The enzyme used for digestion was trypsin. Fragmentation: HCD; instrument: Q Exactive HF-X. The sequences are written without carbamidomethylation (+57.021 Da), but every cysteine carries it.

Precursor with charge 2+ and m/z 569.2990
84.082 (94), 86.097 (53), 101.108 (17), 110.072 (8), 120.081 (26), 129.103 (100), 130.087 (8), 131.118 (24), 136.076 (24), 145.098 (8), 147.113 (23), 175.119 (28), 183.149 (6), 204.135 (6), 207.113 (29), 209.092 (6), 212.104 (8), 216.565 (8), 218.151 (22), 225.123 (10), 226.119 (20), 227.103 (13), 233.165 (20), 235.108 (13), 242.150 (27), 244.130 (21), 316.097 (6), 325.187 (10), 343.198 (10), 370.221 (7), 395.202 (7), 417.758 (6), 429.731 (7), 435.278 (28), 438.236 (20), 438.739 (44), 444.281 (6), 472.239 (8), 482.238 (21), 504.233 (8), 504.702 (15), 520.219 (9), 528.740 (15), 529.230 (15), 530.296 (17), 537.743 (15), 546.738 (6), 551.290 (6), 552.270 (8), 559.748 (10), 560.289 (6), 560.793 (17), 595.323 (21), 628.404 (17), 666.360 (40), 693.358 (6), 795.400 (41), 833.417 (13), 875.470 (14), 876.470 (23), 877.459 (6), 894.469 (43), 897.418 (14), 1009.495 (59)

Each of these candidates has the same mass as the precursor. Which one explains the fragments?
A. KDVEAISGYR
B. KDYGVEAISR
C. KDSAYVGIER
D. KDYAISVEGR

A
Matched b and y fragment ions: 11 for A, 5 for B, 5 for C and 5 for D.

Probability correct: 99%
Labelled peaks:
- imm K-NH3, 84.082
- imm L/I, 86.097
- a1, 101.108
- imm Y, 136.076
- y1, 175.119
- b2-H2O, 226.119
- b2-NH3, 227.103
- b2, 244.130
- b3-H2O, 325.187
- b3, 343.198
- y3, 395.202
- b4, 472.239
- y4, 482.238
- precursor-H2O++, 560.289
- y5, 595.323
- y6, 666.360
- y7, 795.400
- y8, 894.469
- y9, 1009.495